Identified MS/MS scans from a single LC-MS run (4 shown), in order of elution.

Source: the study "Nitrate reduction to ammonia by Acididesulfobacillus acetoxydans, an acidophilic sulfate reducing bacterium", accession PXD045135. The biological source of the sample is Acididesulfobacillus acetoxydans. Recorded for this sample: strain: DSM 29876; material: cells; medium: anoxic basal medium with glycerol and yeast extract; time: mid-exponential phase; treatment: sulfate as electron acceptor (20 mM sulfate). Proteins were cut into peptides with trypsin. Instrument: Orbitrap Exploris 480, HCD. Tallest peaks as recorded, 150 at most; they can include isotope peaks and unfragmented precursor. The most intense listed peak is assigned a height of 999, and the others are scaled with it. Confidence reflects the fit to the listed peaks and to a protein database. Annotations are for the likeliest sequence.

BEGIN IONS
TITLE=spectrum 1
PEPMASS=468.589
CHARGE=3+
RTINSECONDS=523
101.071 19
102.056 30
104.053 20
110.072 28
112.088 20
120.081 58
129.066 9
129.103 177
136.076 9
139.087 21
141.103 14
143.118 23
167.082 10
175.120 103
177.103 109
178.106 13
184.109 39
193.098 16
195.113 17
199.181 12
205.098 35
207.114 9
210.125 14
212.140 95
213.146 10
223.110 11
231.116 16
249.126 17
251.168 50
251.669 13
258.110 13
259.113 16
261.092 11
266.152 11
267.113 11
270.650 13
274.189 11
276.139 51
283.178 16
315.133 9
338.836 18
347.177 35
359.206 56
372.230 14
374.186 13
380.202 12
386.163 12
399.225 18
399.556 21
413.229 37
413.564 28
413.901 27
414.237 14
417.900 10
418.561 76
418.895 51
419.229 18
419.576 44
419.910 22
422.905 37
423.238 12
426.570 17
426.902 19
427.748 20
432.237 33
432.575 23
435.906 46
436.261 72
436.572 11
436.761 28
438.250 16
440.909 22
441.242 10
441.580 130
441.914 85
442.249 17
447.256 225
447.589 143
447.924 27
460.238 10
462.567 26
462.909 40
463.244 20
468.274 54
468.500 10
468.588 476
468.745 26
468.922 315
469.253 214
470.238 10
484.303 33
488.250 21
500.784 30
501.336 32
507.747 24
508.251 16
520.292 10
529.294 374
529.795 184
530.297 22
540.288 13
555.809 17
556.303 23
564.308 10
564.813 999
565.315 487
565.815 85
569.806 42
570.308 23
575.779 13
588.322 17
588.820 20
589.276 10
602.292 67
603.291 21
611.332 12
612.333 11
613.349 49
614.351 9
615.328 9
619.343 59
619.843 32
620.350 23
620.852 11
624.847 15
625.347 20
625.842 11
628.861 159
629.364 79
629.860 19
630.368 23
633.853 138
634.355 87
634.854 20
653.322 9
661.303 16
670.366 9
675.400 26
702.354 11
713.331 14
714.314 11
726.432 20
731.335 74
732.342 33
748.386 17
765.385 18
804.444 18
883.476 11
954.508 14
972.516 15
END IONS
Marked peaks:
| m/z | ion |
|---|---|
| 175.120 | y1 +R |
| 251.168 | y4++ +GLR |
| 372.230 | y6++ +IE |
| 436.261 | y7++ +Q |
| 500.784 | y8++ +E |
| 529.294 | y9++ +G |
| 564.813 | y10++ +A |
| 628.861 | y11++ +K |
| 419.576 | y11+++ |
| 276.139 | b2 +M(+15.99)K |
| 347.177 | b3 +A |
| 661.303 | b6 +GEQ |
| 615.328 | b11++ |
| 484.303 | y4-NH3 |
| 613.349 | y5-NH3 |
| 726.432 | y6-NH3 |
| 427.748 | y7-NH3++ |
| 520.292 | y9-H2O++ |
| 555.809 | y10-H2O++ |
| 556.303 | y10-NH3++ |
| 212.140 | b2-CH4SO |
| 259.113 | b2-NH3 |
| 283.178 | b3-CH4SO |
| 447.256 | precursor-CH4SO+++ |
| 462.909 | precursor-NH3+++ |
| 468.588 | precursor+++ |
| 129.066 | AG internal |
| 258.110 | EQ internal |
| 315.133 | GEQ internal |
| 101.071 | imm. Q |
| 102.056 | imm. E |
| 104.053 | imm. M |
| 112.088 | imm. R-NH3 |
| 213.146 | b2-CH4SO M+1 |
| 251.669 | y4++ M+1 |
| 419.910 | y11+++ M+1 |
| 436.761 | y7++ M+1 |
| 447.589 | precursor-CH4SO+++ M+1 |
| 447.924 | precursor-CH4SO+++ M+2 |
| 463.244 | precursor-NH3+++ M+1 |
| 468.922 | precursor+++ M+1 |
| 469.253 | precursor+++ M+2 |
| 529.795 | y9++ M+1 |
| 530.297 | y9++ M+2 |
| 565.315 | y10++ M+1 |
| 565.815 | y10++ M+2 |
| 614.351 | y5-NH3 M+1 |
| 629.364 | y11++ M+1 |
Candidate: M(+15.99)KAGEQIEGLRR, 0.99
Likely interfering peptide: GFENEPSR/2 at m/z 468.22, with b2 205.098, y3 359.206, y4 488.250, y5 602.292, y6 731.335

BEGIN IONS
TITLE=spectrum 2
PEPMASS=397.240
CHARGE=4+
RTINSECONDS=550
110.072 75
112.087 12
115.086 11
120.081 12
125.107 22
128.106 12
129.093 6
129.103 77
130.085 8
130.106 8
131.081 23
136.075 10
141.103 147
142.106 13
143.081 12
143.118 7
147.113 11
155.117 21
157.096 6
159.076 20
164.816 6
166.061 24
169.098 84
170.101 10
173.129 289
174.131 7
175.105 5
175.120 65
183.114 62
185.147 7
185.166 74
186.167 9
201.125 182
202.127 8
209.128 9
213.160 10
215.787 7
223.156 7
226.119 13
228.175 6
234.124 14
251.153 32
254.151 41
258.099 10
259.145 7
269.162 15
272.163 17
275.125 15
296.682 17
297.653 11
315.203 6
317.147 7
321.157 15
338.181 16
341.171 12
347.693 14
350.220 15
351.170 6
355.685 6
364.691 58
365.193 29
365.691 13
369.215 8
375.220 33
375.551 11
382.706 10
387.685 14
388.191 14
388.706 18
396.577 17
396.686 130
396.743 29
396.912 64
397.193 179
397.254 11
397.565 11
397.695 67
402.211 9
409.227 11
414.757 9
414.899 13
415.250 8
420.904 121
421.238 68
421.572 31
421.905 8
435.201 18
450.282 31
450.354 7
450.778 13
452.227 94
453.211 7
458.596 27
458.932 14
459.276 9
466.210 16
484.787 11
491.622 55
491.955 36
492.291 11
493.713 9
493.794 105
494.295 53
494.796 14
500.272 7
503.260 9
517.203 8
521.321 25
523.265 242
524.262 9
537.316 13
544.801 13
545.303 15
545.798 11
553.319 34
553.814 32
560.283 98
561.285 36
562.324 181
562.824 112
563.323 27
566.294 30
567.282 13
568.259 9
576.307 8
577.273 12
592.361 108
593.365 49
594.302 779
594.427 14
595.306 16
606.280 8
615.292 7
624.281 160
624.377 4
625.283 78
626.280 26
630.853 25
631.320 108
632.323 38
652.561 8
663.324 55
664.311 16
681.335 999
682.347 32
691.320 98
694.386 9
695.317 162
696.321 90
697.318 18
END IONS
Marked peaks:
| m/z | ion |
|---|---|
| 175.120 | y1 +R |
| 414.757 | y7++ |
| 450.282 | y8++ +A |
| 493.794 | y9++ +S |
| 562.324 | y10++ +H |
| 375.220 | y10+++ |
| 630.853 | y11++ +H |
| 420.904 | y11+++ |
| 458.596 | y12+++ +I |
| 491.622 | y13+++ +V |
| 213.160 | b2 +IV |
| 484.787 | y9-H2O++ |
| 553.319 | y10-H2O++ |
| 553.814 | y10-NH3++ |
| 185.166 | a2 |
| 110.072 | imm. H |
| 112.087 | imm. R-NH3 |
| 186.167 | a2 M+1 |
| 375.551 | y10+++ M+1 |
| 421.238 | y11+++ M+1 |
| 421.572 | y11+++ M+2 |
| 421.905 | y11+++ M+3 |
| 458.932 | y12+++ M+1 |
| 491.955 | y13+++ M+1 |
| 492.291 | y13+++ M+2 |
| 494.295 | y9++ M+1 |
| 494.796 | y9++ M+2 |
| 562.824 | y10++ M+1 |
| 563.323 | y10++ M+2 |
Candidate: IVIHHSASPTVLRR, 0.99
Likely interfering peptide: LSAANYR/2 at m/z 397.71, with b2 201.125, b3 272.163, y3 452.227, y4 523.265, y5 594.302, y6 681.335

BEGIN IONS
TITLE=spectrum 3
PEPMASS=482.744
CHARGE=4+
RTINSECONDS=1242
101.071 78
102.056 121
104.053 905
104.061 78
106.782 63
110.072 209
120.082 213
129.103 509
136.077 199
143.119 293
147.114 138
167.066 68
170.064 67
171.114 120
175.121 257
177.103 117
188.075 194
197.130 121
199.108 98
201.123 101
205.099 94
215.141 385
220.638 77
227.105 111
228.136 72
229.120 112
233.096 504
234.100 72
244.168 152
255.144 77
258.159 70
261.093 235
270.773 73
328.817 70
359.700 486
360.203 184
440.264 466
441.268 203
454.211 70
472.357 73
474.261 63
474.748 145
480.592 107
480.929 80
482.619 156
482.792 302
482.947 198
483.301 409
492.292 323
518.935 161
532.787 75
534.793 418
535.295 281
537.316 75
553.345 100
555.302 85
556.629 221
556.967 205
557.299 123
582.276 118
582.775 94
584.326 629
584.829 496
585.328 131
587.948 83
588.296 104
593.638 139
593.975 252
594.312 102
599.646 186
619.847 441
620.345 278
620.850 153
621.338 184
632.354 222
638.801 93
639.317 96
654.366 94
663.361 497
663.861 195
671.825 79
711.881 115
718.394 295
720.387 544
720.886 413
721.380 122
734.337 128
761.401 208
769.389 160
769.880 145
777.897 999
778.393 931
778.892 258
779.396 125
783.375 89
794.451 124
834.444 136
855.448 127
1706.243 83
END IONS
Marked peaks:
| m/z | ion |
|---|---|
| 175.121 | y1 +R |
| 492.292 | y4 +FGI |
| 621.338 | y5 +E |
| 718.394 | y6 +P |
| 359.700 | y6++ |
| 855.448 | y7 +H |
| 534.793 | y9++ +GR |
| 584.326 | y10++ +V |
| 619.847 | y11++ +A |
| 663.361 | y12++ +S |
| 720.387 | y13++ +N |
| 480.592 | y13+++ |
| 777.897 | y14++ +D |
| 518.935 | y14+++ |
| 834.444 | y15++ +I |
| 556.629 | y15+++ |
| 599.646 | y16+++ +E |
| 261.093 | b2 +ME |
| 654.366 | y12-H2O++ |
| 711.881 | y13-NH3++ |
| 769.389 | y14-NH3++ |
| 783.375 | b14-H2O++ |
| 233.096 | a2 |
| 143.119 | AV-CO internal |
| 171.114 | AV internal |
| 177.103 | FG-CO internal |
| 199.108 | PE-CO internal |
| 201.123 | ID-CO internal |
| 205.099 | FG internal |
| 227.105 | PE internal |
| 228.136 | AVG internal |
| 229.120 | ID internal |
| 102.056 | imm. E |
| 104.053 | imm. M |
| 110.072 | imm. H |
| 120.082 | imm. F |
| 234.100 | a2 M+1 |
| 360.203 | y6++ M+1 |
| 480.929 | y13+++ M+1 |
| 535.295 | y9++ M+1 |
| 556.967 | y15+++ M+1 |
| 557.299 | y15+++ M+2 |
| 584.829 | y10++ M+1 |
| 585.328 | y10++ M+2 |
| 620.345 | y11++ M+1 |
| 620.850 | y11++ M+2 |
| 663.861 | y12++ M+1 |
| 720.886 | y13++ M+1 |
| 778.393 | y14++ M+1 |
| 778.892 | y14++ M+2 |
| 779.396 | y14++ M+3 |
Candidate: MEIDNSAVGRHPEFGIR, 0.99

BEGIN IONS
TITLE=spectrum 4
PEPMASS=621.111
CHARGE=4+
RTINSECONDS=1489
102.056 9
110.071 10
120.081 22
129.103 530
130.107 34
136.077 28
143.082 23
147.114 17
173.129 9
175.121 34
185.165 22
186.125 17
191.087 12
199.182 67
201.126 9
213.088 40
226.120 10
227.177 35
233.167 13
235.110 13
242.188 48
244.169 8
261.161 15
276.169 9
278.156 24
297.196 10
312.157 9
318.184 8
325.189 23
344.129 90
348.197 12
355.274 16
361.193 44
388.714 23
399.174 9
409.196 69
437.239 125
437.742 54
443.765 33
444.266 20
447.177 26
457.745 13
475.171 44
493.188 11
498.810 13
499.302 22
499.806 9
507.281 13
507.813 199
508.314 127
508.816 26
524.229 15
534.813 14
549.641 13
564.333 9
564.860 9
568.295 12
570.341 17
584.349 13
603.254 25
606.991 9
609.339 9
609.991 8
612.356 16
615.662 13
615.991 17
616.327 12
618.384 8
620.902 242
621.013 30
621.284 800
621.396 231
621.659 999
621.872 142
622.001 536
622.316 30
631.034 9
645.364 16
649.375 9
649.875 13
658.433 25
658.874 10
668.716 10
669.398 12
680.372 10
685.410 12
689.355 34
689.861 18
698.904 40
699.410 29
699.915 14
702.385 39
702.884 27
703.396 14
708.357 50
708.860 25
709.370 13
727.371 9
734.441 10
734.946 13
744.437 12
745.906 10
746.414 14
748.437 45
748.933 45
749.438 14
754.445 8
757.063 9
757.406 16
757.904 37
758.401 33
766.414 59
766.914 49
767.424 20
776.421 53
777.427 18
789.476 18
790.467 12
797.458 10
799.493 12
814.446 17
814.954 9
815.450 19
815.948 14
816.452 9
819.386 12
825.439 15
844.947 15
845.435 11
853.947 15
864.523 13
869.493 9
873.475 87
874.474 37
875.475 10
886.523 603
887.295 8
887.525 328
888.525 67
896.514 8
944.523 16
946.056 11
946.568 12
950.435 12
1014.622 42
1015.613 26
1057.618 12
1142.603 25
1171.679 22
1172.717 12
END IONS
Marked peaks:
| m/z | ion |
|---|---|
| 147.114 | y1 +K |
| 776.421 | y8 |
| 388.714 | y8++ |
| 873.475 | y9 +P |
| 437.239 | y9++ |
| 261.161 | b2 +IF |
| 318.184 | b3 +G |
| 325.189 | b9+++ |
| 1171.679 | b11 +VV |
| 698.904 | b14++ +PAG |
| 748.437 | b15++ +V |
| 499.302 | b15+++ |
| 129.103 | y1-H2O |
| 242.188 | y2-H2O |
| 233.167 | a2 |
| 120.081 | imm. F |
| 130.107 | y1-H2O M+1 |
| 437.742 | y9++ M+1 |
| 699.410 | b14++ M+1 |
| 699.915 | b14++ M+2 |
| 748.933 | b15++ M+1 |
| 749.438 | b15++ M+2 |
| 777.427 | y8 M+1 |
| 874.474 | y9 M+1 |
| 875.475 | y9 M+2 |
Candidate: IFGVKDKANVVPAGVIPPTSSSGIK, 0.90
Likely interfering peptide: LLKPMGILVTR/2 at m/z 620.90, with y1 175.121, b2 227.177, y2 276.169, b3 355.274, y6 658.433, y8 886.523, y9 1014.622